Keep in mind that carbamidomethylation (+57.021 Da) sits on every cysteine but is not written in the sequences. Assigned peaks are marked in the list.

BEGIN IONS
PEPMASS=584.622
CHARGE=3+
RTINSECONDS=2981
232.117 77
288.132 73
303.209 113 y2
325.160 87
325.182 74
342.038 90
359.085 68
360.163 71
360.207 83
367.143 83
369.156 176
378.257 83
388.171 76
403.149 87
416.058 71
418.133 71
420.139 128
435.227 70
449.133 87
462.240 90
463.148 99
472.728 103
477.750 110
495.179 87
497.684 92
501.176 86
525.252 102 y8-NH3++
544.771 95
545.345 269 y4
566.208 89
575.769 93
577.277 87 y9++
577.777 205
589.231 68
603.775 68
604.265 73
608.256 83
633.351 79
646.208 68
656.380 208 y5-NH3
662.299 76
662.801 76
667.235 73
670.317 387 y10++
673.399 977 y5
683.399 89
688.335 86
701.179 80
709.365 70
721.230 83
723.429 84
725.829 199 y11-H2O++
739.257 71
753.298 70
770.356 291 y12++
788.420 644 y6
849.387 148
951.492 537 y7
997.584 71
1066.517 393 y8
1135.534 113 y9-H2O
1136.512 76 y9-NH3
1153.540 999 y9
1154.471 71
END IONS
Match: IVAEWSDYDQEIKR, near certain
Calculated mass: 1750.8526 Da
Share of listed intensity explained: 56%
Bonds covered: 9 of 13
Measured neutral mass: 1750.844 Da

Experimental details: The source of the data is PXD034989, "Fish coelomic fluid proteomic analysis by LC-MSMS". Digestion: trypsin. Instrument = timsTOF Pro.